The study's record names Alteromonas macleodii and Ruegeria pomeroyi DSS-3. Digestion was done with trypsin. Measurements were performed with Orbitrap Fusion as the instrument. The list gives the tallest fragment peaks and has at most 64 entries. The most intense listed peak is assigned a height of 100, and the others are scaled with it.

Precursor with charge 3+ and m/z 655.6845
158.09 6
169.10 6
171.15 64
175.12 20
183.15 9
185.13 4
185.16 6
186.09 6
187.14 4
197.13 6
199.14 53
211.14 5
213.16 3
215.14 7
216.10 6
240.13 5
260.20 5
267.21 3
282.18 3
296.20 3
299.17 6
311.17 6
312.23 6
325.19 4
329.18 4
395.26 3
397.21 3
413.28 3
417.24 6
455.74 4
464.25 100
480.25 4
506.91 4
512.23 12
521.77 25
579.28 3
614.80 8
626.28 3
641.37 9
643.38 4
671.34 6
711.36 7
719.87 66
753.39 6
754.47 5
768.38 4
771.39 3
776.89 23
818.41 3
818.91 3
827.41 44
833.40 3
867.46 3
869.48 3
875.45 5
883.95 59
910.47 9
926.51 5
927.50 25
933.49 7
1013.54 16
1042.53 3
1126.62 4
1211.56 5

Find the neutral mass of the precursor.
Taking the proton mass 1.00728 off the m/z and then multiplying by 3 gives 1964.032 Da.

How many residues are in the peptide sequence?
Length: 17 residues.

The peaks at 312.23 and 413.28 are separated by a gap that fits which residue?
The gap amounts to 101.05; the matching residue is threonine (T) at residue mass 101.05.

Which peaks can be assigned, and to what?
- 175.12: y1 +R
- 417.24: y3 +LE
- 927.50: y7
- 464.25: y7²⁺
- 1042.53: y8 +D
- 521.77: y8²⁺
- 579.28: y9²⁺ +D
- 614.80: y10²⁺ +A
- 671.34: y11²⁺ +I
- 719.87: y12²⁺ +P
- 776.89: y13²⁺ +N
- 827.41: y14²⁺ +T
- 883.95: y15²⁺ +I
- 933.49: y16²⁺ +V
- 199.14: b2 +VV
- 312.23: b3 +I
- 413.28: b4 +T
- 158.09: y1-NH3
- 910.47: y7-NH3
- 455.74: y7-NH3²⁺
- 1211.56: y10-NH3
- 711.36: y12-NH3²⁺
- 768.38: y13-NH3²⁺
- 818.41: y14-H2O²⁺
- 818.91: y14-NH3²⁺
- 875.45: y15-NH3²⁺
- 395.26: b4-H2O
- 171.15: a2
- 183.15: int PI-CO
- 185.13: int IA
- 185.16: int VI-CO
- 187.14: int IT-CO
- 197.13: int IT-H2O
- 211.14: int PI
- 213.16: int VI
- 215.14: int IT
- 216.10: int TN
- 282.18: int PIA
- 311.17: int ITN-H2O
- 325.19: int NPI
- 329.18: int ITN
- 397.21: int PIAD
- 512.23: int PIADD
- 753.39: int PQRELE

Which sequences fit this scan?
VVITNPIADDPQRELER
Est. probability: 99%
Other possibilities: none found